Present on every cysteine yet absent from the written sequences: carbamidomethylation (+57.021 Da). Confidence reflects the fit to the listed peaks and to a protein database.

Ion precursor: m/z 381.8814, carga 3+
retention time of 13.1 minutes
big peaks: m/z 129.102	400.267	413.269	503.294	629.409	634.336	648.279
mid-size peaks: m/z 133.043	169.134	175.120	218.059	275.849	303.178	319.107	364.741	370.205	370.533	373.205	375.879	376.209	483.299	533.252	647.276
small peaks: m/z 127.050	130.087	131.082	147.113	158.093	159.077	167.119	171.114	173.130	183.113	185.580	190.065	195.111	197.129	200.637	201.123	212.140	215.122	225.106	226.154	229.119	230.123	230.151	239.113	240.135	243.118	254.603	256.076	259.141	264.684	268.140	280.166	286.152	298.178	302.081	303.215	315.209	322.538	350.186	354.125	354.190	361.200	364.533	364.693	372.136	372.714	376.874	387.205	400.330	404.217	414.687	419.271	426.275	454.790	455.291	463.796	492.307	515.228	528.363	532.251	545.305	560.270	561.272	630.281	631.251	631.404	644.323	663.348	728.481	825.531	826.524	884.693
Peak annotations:
y1 +R: 175.12
y2 +K: 303.22
y3 +P: 400.27
y3^2: 200.64
y4 +K: 528.36
y4^2: 264.68
y5 +T: 629.41
y5^2: 315.21
y6 +V: 728.48
y6^2: 364.74
y7 +P: 825.53
y7^2: 413.27
y7^3: 275.85
y8^2 +T: 463.80
y9^2 +G: 492.31
b2 +CG: 218.06
b3 +T: 319.11
b5 +PV: 515.23
y1-NH3: 158.09
y8-H2O^2: 454.79
y9-H2O^2: 483.30
a1: 133.04
a2: 190.07
parent-H2O^3: 375.88
parent-NH3^3: 376.21
internal-TPV-H2O: 280.17
internal-TPV: 298.18
internal-PVTK: 426.28
y8-H2O^2 iso1: 455.29
Rank 1: CGTPVTKPKR - 99%
Modifications: only the fixed ones
Calculated mass: 1142.6230 Da
Error: -0.6 ppm
Share of listed intensity explained: 37%
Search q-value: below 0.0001
Protein: Plasminogen (plg, A0A8C4EPU0)
Position in protein: 577-586
Stretches of unproven order: none

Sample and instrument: Derived from Dicentrarchus labrax. Recorded for this sample: material: blood serum. Proteolysis was carried out with trypsin. Acquisition instrument: Orbitrap Exploris 480.